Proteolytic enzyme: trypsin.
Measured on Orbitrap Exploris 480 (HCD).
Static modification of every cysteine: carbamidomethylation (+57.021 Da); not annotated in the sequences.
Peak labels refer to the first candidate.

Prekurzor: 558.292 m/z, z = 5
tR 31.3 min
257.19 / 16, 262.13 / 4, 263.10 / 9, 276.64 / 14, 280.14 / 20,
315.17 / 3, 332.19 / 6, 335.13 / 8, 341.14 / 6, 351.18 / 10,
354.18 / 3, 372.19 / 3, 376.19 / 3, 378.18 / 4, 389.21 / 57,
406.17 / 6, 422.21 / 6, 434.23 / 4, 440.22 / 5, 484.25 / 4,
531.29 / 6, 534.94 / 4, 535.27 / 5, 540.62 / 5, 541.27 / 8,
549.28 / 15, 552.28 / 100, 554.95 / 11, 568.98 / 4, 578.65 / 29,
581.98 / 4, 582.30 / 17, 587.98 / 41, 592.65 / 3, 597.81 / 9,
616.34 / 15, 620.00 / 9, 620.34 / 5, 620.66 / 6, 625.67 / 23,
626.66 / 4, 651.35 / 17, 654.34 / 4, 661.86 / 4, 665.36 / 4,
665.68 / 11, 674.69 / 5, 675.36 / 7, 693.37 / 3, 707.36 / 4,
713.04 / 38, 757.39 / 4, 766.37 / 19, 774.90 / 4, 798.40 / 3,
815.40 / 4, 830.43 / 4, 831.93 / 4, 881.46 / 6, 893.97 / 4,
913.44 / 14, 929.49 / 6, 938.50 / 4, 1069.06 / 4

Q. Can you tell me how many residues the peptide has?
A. The peptide is 26 residues long.

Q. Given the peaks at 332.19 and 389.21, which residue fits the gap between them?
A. The step is 57.02; glycine (G) has residue mass 57.02 and matches it.

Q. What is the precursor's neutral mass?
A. Using (m/z − 1.00728) × 5, the mass is 2786.424 Da.

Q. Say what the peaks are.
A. 332.19 = y3, 389.21 = y4, 552.28 = y5, 276.64 = y5++, 651.35 = y6, 766.37 = y7, 913.44 = y8, 280.14 = b3, 351.18 = b4, 422.21 = b5, 693.37 = b8, 830.43 = b9, 484.25 = b10++, 541.27 = b11++, 597.81 = b12++, 661.86 = b13++, 774.90 = b15++, 831.93 = b16++, 554.95 = b16+++, 881.46 = b17++, 587.98 = b17+++, 625.67 = b18+++, 674.69 = b19+++, 1069.06 = b20++, 713.04 = b20+++, 315.17 = y3-NH3, 372.19 = y4-NH3, 262.13 = b3-H2O, 675.36 = b8-H2O, 929.49 = b18-NH3++, 263.10 = internal FD, 335.13 = internal YGN, 341.14 = internal PEN, 376.19 = internal LFD, 406.17 = internal YGNA, 440.22 = internal PENV

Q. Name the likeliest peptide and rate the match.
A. AAHAAGLTHHNIKPENVLFDVYGNAK (0.99)

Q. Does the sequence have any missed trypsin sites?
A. None were missed.

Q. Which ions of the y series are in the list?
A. y3, y4, y5, y6, y7 and y8.

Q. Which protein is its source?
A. Serine/threonine protein kinase (HNV28_37270, A0A7Y4MVN8), residues 144 to 169.